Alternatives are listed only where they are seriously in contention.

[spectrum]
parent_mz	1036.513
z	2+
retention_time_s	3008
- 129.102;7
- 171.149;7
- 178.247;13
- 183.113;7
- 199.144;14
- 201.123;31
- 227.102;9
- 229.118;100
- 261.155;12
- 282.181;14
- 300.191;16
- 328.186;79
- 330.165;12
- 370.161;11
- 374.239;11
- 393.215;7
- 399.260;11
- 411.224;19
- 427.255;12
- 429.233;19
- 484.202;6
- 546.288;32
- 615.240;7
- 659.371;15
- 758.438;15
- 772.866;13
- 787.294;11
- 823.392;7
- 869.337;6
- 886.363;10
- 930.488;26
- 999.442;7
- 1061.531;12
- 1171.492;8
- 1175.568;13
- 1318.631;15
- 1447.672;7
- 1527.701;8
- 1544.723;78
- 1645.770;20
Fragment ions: 261.155 y2, 374.239 y3, 546.288 y5, 659.371 y6, 758.438 y7, 930.488 y9, 1061.531 y10, 1175.568 y11, 1318.631 y12, 1447.672 y13, 1544.723 y14, 772.866 y14^2+, 1645.770 y15, 823.392 y15^2+, 229.118 b2, 328.186 b3, 427.255 b4, 129.102 y1-18, 1527.701 y14-17, 201.123 a2, 300.191 a3, 399.260 a4, 171.149 int(VV-28), 199.144 int(VV), 227.102 int(PE), 370.161 int(PEE[Methyl]), 429.233 int(EVVT), 484.202 int(PEE[Methyl]N), 615.240 int(PEE[Methyl]NM)
Likeliest peptide: VEVVTPEE[Methyl]NMGDVIGDLNK
Confidence in the match: 85%
Share of listed intensity explained: 84%
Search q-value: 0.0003
Protein match: Elongation factor G (fusA, A0A0S3UJJ2)
Position in protein: 613-631
Protein's organism: Prevotella intermedia

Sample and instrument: The sample was prepared from Prevotella intermedia ATCC 25611 = DSM 20706. Experimental condition: strain: ATCC 25611. The peptides result from digestion with trypsin. The instrument in this experiment was Orbitrap Fusion Lumos.